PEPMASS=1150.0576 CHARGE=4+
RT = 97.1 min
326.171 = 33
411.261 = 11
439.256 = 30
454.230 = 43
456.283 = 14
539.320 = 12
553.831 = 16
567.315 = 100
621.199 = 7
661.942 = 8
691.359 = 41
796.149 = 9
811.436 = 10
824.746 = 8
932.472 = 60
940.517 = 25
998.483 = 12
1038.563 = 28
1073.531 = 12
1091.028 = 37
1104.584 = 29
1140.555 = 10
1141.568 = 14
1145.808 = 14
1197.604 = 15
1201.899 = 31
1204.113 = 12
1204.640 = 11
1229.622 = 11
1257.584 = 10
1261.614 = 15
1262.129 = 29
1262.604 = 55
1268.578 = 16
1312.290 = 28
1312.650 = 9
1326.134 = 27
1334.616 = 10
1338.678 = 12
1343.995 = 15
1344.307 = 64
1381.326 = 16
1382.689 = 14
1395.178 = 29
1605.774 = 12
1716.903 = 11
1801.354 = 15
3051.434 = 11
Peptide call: LPDLQPFPSPDGDTVTQHEELVWMPGVNDC(cam)DLLMYLRAAR isolated at M+1
Est. probability: 90%
Modifications: carbamidomethylation on C30
Theoretical neutral mass: 4595.1923 Da
Share of listed intensity explained: 50%
Bonds covered: 12 of 39
Protein: Arginine-glutamic acid dipeptide repeats protein (RERE, Q9P2R6)
Species: Homo sapiens
Stretches of unproven order: L1-D3, P6-F7, P8-S9, P10-H18, E20-L21, W23-M24, P25-D29, C30-D31, L32-R40
What each peak is: 553.83 [y9 2+], 691.36 [y11 2+], 932.47 [y16 2+], 1091.03 [y18 2+], 1140.56 [y19 2+], 1261.61 [y21 2+], 1326.13 [y22 2+], 1801.35 [y31 2+], 1262.60 [y33 3+], 326.17 [b3], 439.26 [b4], 567.32 [b5], 811.44 [b7], 1204.64 [y10-NH3], 411.26 [a4], 539.32 [a5], 454.23 [internal-PDLQ]

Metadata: Sampled organism(s): Homo sapiens. Sample details: strain: U2OS; treatment: hydroxyurea; time: 24 h; extract: His10-SUMO-2 conjugate purification (denaturing). The digesting enzyme was trypsin. The technique used to fragment the peptides was HCD.